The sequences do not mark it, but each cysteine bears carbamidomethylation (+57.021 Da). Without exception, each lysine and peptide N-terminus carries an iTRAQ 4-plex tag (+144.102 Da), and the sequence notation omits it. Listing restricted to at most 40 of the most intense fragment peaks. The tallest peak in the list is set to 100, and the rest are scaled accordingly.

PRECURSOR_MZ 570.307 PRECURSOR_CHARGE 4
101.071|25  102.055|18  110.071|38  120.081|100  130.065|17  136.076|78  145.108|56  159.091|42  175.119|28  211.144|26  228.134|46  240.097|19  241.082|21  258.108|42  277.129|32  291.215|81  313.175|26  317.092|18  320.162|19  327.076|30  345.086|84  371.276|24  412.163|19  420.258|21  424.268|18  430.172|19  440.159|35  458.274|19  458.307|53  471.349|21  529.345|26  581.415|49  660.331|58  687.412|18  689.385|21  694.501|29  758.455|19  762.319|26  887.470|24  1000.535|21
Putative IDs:
1) LEGSEVQLVEYEASAAGLIR	high
Chemical formula: C97[13C]3H164N25[15N]O34
Matched intensity: 31%
Backbone bonds with an ion: 8 of 19
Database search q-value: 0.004
Protein's organism: Mus musculus
Marked peaks: 101.071 [imm(Q)], 102.055 [imm(E)], 136.076 [imm(Y)], 145.108 [intact tag], 175.119 [y1], 458.307 [y4], 529.345 [y5], 660.331 [b5], 687.412 [y7], 758.455 [y8], 887.470 [b7], 1000.535 [b8]

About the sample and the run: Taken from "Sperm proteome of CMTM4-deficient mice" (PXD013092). The sample analysed here came from Mus musculus. The sample: material: sperm; itraq mix: Cmtm4 knockout and wild type. The proteins had been digested by trypsin. The mass spectrometer used for acquisition was Q Exactive.